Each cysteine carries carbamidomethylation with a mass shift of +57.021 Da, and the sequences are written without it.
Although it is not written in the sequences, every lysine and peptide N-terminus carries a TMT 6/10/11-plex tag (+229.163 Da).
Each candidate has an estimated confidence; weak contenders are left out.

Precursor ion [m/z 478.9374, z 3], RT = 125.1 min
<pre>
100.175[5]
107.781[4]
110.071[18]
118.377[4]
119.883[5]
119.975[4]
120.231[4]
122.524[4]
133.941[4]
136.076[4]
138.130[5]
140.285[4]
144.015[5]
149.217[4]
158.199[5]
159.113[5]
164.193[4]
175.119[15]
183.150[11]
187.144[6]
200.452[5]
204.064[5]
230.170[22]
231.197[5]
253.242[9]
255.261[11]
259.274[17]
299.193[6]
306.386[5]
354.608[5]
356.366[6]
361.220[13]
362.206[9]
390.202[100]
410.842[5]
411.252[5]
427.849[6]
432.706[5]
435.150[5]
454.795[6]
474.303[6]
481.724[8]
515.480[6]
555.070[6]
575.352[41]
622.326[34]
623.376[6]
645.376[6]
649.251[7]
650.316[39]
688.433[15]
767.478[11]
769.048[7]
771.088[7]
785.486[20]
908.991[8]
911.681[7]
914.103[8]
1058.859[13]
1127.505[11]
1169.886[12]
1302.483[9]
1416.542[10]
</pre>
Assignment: CPYPLTISVR 99%
Chemical formula: C62[13C]4H108N15[15N]O17S | Theoretical neutral mass: 1433.7904 Da | Intensity explained: 49% | Bonds covered: 7 of 9 | Protein's organism: Mytilus galloprovincialis | Neutral mass: 1433.790 Da
Ion assignments: 136.076 Y immonium | 175.119 y1 | 230.170 whole tag | 361.220 y3 | 362.206 a1 | 390.202 b1 | 474.303 y4 | 575.352 y5 | 622.326 a3 | 650.316 b3 | 688.433 y6 | 767.478 y7-H2O | 785.486 y7

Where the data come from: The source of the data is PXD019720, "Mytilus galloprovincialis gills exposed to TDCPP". In terms of species, the sample is from Mytilus galloprovincialis. Sample conditions: run type: fraction series; material: gills; mixed conditions: control, solvent control (acetone) and TDCPP 10 µg/L at 7 and 28 days; extract: high pH reversed-phase peptide fraction; fraction: fraction 7. Protease used: trypsin. Tandem mass spectra were obtained on LTQ Orbitrap Elite.